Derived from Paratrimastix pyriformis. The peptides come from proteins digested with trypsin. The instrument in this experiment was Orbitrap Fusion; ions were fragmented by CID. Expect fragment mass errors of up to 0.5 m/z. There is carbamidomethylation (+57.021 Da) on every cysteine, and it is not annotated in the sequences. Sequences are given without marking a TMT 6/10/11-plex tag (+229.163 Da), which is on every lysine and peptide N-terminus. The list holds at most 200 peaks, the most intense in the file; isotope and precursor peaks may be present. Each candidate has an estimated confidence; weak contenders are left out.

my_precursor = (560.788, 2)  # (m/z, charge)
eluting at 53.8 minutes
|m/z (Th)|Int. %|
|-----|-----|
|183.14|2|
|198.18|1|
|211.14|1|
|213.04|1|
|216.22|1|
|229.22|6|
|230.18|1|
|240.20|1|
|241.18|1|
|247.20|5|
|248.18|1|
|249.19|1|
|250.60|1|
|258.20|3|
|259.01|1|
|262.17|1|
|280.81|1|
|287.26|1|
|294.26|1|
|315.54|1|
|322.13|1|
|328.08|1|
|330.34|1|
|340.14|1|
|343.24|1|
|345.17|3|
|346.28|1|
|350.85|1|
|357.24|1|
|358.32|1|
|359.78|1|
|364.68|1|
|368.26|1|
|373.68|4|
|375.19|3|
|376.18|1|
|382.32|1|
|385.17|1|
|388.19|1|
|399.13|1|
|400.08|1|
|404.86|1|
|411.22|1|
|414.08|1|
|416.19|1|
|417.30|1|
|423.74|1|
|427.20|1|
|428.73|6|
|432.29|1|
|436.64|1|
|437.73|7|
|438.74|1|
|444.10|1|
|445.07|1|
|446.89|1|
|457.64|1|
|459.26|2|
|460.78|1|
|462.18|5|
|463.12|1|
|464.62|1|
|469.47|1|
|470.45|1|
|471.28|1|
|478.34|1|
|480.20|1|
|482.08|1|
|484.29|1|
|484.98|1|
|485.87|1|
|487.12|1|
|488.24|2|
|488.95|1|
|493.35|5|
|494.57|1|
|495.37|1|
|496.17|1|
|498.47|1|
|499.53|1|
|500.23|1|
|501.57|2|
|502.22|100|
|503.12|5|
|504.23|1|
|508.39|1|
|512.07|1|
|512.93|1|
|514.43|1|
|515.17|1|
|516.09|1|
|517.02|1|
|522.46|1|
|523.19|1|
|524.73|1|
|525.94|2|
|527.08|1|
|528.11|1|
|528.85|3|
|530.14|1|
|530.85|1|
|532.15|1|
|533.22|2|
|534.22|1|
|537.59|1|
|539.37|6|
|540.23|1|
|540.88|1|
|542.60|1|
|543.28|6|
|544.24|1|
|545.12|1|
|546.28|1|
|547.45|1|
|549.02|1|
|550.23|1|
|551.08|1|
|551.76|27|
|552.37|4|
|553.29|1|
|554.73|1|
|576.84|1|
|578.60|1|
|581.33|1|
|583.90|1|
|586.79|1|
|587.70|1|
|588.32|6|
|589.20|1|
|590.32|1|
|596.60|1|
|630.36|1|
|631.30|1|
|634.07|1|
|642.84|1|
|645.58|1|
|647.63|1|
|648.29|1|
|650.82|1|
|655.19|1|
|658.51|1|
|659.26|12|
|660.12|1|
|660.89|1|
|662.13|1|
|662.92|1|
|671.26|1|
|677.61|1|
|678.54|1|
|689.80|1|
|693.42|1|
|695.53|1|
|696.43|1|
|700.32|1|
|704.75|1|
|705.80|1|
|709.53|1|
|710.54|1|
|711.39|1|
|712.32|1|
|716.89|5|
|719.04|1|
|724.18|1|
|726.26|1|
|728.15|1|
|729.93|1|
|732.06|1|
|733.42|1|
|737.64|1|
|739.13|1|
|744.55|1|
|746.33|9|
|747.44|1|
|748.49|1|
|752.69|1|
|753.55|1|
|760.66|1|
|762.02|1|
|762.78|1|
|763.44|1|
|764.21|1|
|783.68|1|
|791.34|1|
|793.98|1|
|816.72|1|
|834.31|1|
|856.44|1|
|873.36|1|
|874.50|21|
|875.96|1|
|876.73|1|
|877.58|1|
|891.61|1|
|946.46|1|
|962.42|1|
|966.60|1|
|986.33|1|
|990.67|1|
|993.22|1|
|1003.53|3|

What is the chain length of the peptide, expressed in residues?
Residues: 9.

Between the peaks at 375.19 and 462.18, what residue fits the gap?
Observed 86.99, residue mass 87.03, matched to serine (S).

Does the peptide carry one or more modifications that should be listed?
None to report.

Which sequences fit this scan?
GTAEASQEV [firm, 99%]

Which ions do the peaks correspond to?
y2 = 247.20, y3 = 375.19, y4 = 462.18, y5 = 533.22, b3 = 459.26, b4 = 588.32, b5 = 659.26, b6 = 746.33, b7 = 874.50, b8 = 1003.53, y2-H2O = 229.22, precursor-H2O^2+ = 551.76, y3 isotope = 376.18, y4 isotope = 463.12, y5 isotope = 534.22, b4 isotope = 589.20, b5 isotope = 660.12, b6 isotope = 747.44

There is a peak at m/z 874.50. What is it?
m/z 874.50 is assigned as b7, that is, the first 7 residues (GTAEASQ), charge 1+.